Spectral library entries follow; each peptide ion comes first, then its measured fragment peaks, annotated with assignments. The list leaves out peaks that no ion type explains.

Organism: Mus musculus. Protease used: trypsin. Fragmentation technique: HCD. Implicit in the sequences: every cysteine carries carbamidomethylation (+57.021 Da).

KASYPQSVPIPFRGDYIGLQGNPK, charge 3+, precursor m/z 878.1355
* 101.0714 : 81 imm. Q
* 129.1025 : 733 y1-H2O
* 130.0864 : 103 y1-NH3
* 136.0757 : 344 imm. Y
* 147.1129 : 320 y1
* 182.1291 : 102 b2-H2O
* 200.1392 : 237 b2
* 211.1439 : 77 int(PI)
* 226.1187 : 460 int(PQ)
* 226.1557 : 383 y2-H2O
* 244.1657 : 999 y2
* 295.1398 : 91 int(PQS-H2O)
* 300.1304 : 80 int(QGN)
* 313.1505 : 225 int(PQS)
* 358.2084 : 84 y3
* 398.2038 : 73 y4-NH3
* 412.2197 : 97 int(PQSV)
* 415.2305 : 202 y4
* 422.2397 : 215 a4
* 450.2344 : 201 b4
* 543.2866 : 71 y5
* 713.3914 : 94 y7
* 781.4094 : 177 y14++
* 886.4766 : 431 y16++
* 1092.0829 : 825 y20++
* 1252.6427 : 87 y23++
* 1771.9370 : 201 y16
Posterior probability: 99%

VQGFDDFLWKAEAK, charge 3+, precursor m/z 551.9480
* 101.0712 : 78 imm. Q
* 102.0552 : 69 imm. E
* 120.0808 : 999 imm. F
* 129.1022 : 463 y1-H2O
* 130.0863 : 256 y1-NH3
* 147.1126 : 302 y1
* 159.0915 : 329 imm. W
* 177.1021 : 372 int(GF-CO)
* 200.1391 : 63 a2
* 205.0969 : 117 int(GF)
* 211.1075 : 131 b2-NH3
* 218.1496 : 294 y2
* 228.1340 : 142 b2
* 235.1073 : 70 int(FD-CO)
* 263.1022 : 115 int(FD)
* 300.1702 : 74 int(LW)
* 315.1809 : 71 int(WK)
* 329.1813 : 140 y3-H2O
* 378.1285 : 139 int(FDD)
* 400.2183 : 57 y4-H2O
* 418.2289 : 201 y4
* 435.1494 : 59 int(GFDD)
* 546.3233 : 168 y5
* 732.4015 : 213 y6
* 845.4852 : 128 y7
Posterior probability: 99%

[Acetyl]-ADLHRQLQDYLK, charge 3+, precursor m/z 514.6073
* 101.0714 : 94 imm. Q
* 110.0717 : 520 imm. H
* 114.0553 : 383 b1
* 129.1024 : 999 y1-H2O
* 130.0864 : 825 y1-NH3
* 136.0758 : 894 imm. Y
* 147.1129 : 823 y1
* 229.0820 : 154 b2
* 244.0931 : 78 int(QD)
* 260.1968 : 232 y2
* 382.1943 : 158 b6++
* 423.2606 : 145 y3
* 438.7379 : 79 b7++
* 502.7675 : 118 b8++
* 551.7678 : 90 b9-NH3++
* 560.2808 : 628 b9++
* 600.8281 : 164 y9++
* 635.3271 : 83 b5
* 876.4676 : 68 b7
* 1119.5560 : 130 b9
Posterior probability: 99%

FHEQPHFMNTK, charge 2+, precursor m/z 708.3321
* 110.0716 : 509 imm. H
* 120.0811 : 160 imm. F
* 129.1026 : 136 y1-H2O
* 147.1127 : 79 y1
* 207.1247 : 65 int(PH-CO)
* 235.1184 : 247 int(PH)
* 257.1396 : 125 a2
* 285.1347 : 999 b2
* 414.1772 : 321 b3
* 493.2451 : 86 y4
* 874.4215 : 120 y7
* 1131.5247 : 77 y9
Posterior probability: 99%

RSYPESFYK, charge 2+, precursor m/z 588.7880
* 102.0553 : 67 imm. E
* 120.0811 : 642 imm. F
* 129.1025 : 603 y1-H2O
* 130.0864 : 456 y1-NH3
* 136.0758 : 999 imm. Y
* 147.1129 : 622 y1
* 227.1038 : 39 int(PE)
* 227.1139 : 30 b2-NH3
* 244.1415 : 26 b2
* 292.1656 : 25 y2-H2O
* 310.1764 : 225 y2
* 407.2038 : 85 b3
* 605.3030 : 63 a5
* 633.3000 : 179 b5
* 692.3336 : 72 a6
* 702.3211 : 106 b6-H2O
* 703.3039 : 23 b6-NH3
* 720.3309 : 236 b6
* 839.4038 : 414 a7
* 867.3992 : 226 b7
Posterior probability: 99%